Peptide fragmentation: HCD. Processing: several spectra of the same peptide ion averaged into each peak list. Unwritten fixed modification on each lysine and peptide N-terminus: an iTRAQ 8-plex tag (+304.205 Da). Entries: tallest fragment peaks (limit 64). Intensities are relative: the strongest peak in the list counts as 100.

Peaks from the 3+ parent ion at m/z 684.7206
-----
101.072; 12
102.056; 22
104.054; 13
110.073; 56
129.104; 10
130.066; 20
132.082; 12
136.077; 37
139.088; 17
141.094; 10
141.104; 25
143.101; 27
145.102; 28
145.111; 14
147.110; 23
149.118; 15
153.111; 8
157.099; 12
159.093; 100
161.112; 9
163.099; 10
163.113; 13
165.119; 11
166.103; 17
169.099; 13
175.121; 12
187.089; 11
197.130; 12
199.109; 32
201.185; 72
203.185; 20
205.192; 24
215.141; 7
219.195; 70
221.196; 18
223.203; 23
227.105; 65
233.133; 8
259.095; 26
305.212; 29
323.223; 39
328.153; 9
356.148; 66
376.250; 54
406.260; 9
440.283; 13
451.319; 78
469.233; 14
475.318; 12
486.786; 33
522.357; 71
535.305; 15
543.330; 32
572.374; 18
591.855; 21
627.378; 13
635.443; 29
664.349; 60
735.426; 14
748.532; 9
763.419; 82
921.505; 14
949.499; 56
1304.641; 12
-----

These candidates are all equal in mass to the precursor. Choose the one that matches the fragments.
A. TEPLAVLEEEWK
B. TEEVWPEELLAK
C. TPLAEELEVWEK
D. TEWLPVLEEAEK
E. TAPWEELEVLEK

B, i.e. TEEVWPEELLAK. The number of matched b and y ions is 3 for A, 10 for B, 2 for C, 3 for D and 2 for E.

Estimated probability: 0.99
Fragment annotation:
  451.319 y1
  522.357 y2
  635.443 y3
  748.532 y4
  406.260 b1
  535.305 b2
  664.349 b3
  763.419 b4
  949.499 b5
  1304.641 b8
  543.330 y7-H2O^2+
  735.426 a4
  921.505 a5
  356.148 int PEE
  469.233 int PEEL
  102.056 immonium E
  159.093 immonium W
  305.212 intact tag